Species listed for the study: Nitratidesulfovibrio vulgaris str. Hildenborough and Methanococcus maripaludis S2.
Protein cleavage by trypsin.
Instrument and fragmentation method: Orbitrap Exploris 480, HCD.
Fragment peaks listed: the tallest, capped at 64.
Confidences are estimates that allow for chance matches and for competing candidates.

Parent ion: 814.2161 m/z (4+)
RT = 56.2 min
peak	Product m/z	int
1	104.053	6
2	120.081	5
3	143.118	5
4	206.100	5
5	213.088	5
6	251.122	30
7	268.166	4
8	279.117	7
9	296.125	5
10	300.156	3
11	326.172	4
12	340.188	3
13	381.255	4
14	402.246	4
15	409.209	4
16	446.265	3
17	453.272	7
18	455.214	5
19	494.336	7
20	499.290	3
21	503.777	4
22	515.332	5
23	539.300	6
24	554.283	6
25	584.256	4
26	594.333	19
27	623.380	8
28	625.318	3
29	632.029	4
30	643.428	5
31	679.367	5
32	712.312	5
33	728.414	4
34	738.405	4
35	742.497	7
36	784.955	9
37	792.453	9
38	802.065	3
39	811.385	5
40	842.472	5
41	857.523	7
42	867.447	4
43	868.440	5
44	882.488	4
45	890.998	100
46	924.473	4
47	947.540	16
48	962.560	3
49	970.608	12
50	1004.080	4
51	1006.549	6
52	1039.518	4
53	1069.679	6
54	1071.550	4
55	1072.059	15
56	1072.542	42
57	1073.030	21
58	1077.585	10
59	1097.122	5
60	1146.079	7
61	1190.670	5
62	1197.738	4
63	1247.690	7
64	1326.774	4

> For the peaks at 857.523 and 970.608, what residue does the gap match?
Between the peaks lies a gap of 113.085, matching leucine or isoleucine (L/I), for which the residue mass is 113.084.

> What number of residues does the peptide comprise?
The peptide has 29 residues.

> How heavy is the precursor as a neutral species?
It is 3252.835 Da, since (m/z − 1.00728) × 4 gives that value.

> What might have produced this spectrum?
{"GLPLLEPEIVDALLPDLEEQVLDVKLVQR": "firm"}

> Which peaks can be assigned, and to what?
- a2, 143.118
- internal-PD, 213.088
- b3, 268.166
- internal-DAL, 300.156
- internal-LPD, 326.172
- internal-LEP, 340.188
- b4, 381.255
- y3, 402.246
- internal-PLLE, 453.272
- internal-PDLE, 455.214
- b5, 494.336
- y4, 515.332
- internal-PEIVD, 554.283
- internal-PDLEE, 584.256
- y15+++, 594.333
- b6, 623.380
- internal-PEIVDA, 625.318
- y16+++, 632.029
- y5, 643.428
- internal-PLLEPE, 679.367
- y12++, 728.414
- y6, 742.497
- y13++, 784.955
- y14++, 842.472
- y7, 857.523
- y15-NH3++, 882.488
- y15++, 890.998
- y16++, 947.540
- b9, 962.560
- y8, 970.608
- y17++, 1004.080
- y9, 1069.679
- y19++, 1097.122
- y10, 1197.738
- b12, 1247.690
- y11, 1326.774

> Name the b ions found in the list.
b3, b4, b5, b6, b9 and b12.